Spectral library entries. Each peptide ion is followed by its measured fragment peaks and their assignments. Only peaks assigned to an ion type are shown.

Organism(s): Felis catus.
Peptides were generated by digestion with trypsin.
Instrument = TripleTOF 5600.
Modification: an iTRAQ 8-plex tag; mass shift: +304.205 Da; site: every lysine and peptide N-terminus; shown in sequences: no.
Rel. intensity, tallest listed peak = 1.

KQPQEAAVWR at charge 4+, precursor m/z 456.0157
737.500 <1.000> <b1>
175.119 <0.895> <y1>
602.351 <0.837> <y5>
865.577 <0.733> <b2>
344.174 <0.630> <y2-17>
531.311 <0.626> <y4>
305.214 <0.603> <intact tag>
361.204 <0.462> <y2>
842.406 <0.406> <y7-17>
713.382 <0.300> <y6-18>
442.257 <0.290> <y3-18>
470.242 <0.277> <y8-17^2>
731.369 <0.254> <y6>
Conf.: strong

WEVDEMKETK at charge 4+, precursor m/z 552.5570
620.332 <1.000> <b2>
491.289 <0.658> <b1>
451.316 <0.450> <y1>
305.211 <0.370> <intact tag>
834.425 <0.328> <b4>
463.293 <0.267> <a1>
681.412 <0.201> <y3>
963.468 <0.192> <b5>
159.091 <0.188> <Imm-W>
1113.708 <0.146> <y4>
592.342 <0.140> <a2>
102.055 <0.110> <Imm-E>
1488.809 <0.079> <y7>
104.053 <0.068> <Imm-M>
1373.786 <0.056> <y6>
Conf.: very strong